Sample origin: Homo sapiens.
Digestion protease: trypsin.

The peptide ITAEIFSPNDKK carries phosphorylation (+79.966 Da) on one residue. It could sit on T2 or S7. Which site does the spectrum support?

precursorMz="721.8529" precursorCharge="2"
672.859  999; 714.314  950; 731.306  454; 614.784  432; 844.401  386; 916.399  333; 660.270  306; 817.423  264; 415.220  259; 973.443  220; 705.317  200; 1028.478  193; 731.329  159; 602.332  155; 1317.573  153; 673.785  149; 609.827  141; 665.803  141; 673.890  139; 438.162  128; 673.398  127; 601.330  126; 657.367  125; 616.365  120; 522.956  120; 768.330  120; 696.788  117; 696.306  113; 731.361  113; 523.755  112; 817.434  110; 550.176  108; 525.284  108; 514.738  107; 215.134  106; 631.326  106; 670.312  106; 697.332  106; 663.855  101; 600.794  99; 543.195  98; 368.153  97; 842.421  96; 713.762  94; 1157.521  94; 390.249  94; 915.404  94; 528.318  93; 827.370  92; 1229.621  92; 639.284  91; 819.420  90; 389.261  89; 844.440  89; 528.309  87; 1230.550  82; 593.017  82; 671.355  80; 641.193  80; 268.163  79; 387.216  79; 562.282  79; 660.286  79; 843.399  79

Evidence: b4 at 415.220, y10(2+) at 614.784 and y8 at 1028.478. Fits S7. Does not fit T2. Assigned site S7: ITAEIFS[Phospho]PNDKK.

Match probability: 99%
Explained peaks:
- 672.859: p-H3PO4(2+)
- 614.784: y10(2+)
- 817.423: y7-H3PO4
- 415.220: b4
- 1028.478: y8
- 601.330: y5
- 657.367: b6-H2O
- 768.330: y6
- 514.738: y8(2+)
- 1157.521: y9
- 915.404: y7
- 528.309: b5
- 268.163: b3-H2O